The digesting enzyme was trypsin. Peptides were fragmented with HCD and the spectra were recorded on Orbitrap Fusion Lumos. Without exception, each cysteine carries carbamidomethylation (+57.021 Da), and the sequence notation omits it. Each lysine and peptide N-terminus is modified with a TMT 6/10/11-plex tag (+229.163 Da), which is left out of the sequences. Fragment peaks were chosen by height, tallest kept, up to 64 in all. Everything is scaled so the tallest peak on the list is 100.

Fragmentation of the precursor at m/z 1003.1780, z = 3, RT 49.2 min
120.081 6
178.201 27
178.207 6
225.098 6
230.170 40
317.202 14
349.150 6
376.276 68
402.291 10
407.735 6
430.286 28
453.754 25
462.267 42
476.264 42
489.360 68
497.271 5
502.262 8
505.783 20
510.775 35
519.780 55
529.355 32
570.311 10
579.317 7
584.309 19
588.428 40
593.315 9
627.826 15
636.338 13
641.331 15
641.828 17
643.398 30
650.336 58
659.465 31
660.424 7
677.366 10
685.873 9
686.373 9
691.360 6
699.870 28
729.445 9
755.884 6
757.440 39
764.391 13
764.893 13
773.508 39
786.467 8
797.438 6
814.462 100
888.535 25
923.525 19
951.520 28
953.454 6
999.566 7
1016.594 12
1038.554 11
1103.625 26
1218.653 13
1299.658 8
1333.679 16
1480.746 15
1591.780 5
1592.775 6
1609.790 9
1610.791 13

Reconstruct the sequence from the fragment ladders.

The precursor at m/z 1003.1780 with charge 3+ has a neutral mass of 3006.512 Da.

y series, read from the C-terminus, starting from water plus a proton (19.018):
y1 376.276: +357.258 = K(+229.16)
y2 489.360: +113.084 = L/I
y3 588.428: +99.068 = V
y4 659.465: +71.037 = A
y5 773.508: +114.043 = N
y6 888.535: +115.027 = D
y7 1016.594: +128.059 = Q
y8 1103.625: +87.031 = S
y9 1218.653: +115.028 = D
y10 1333.679: +115.026 = D
y11 1480.746: +147.067 = F
y12 1609.790: +129.044 = E
Delta mass, final y ion to intact peptide (MH+): 1397.73 = a gap that this step does not resolve

Beginning at a proton (1.007), read the b ions from the N-terminus:
b1 317.202: +316.195 = S with the terminal +229.16
b2 430.286: +113.084 = L/I
b3 529.355: +99.069 = V
b4 643.398: +114.043 = N
b5 757.440: +114.042 = N
b6 814.462: +57.022 = G
b7 951.520: +137.058 = H
b8 1038.554: +87.034 = S
b10 1299.658: +261.104 = maybe F + N; order not shown

Joining the ladders at b 1299.658 and y 1609.790: 99.08 = V

These steps get as far as SLVNNGHS[261.104 Da]VEFDDSQDNAVLK, leaving the gaps open. L = Leu or Ile.

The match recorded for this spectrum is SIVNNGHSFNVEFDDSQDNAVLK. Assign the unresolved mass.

- FN: calculated 261.111, observed 261.104
The whole peptide comes to 3006.509 Da, against 3006.512 measured.

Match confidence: firm, 99%
Assignments: 120.081 = immonium F; 225.098 = int HS; 230.170 = intact tag; 317.202 = b1; 349.150 = int SFN; 376.276 = y1; 402.291 = a2; 430.286 = b2; 476.264 = b7^2; 489.360 = y2; 510.775 = b8-18^2; 519.780 = b8^2; 529.355 = b3; 584.309 = b9-18^2; 588.428 = y3; 593.315 = b9^2; 641.331 = b10-18^2; 641.828 = b10-17^2; 643.398 = b4; 650.336 = b10^2; 659.465 = y4; 691.360 = b11-17^2; 699.870 = b11^2; 729.445 = a5; 755.884 = b12-17^2; 757.440 = b5; 764.391 = b12^2; 764.893 = b12^2 M+1; 773.508 = y5; 786.467 = a6; 797.438 = b6-17; 814.462 = b6; 888.535 = y6; 923.525 = a7; 951.520 = b7; 999.566 = y7-17; 1016.594 = y7; 1038.554 = b8; 1103.625 = y8; 1218.653 = y9; 1299.658 = b10; 1333.679 = y10; 1480.746 = y11; 1591.780 = y12-18; 1592.775 = y12-17; 1609.790 = y12; 1610.791 = y12 M+1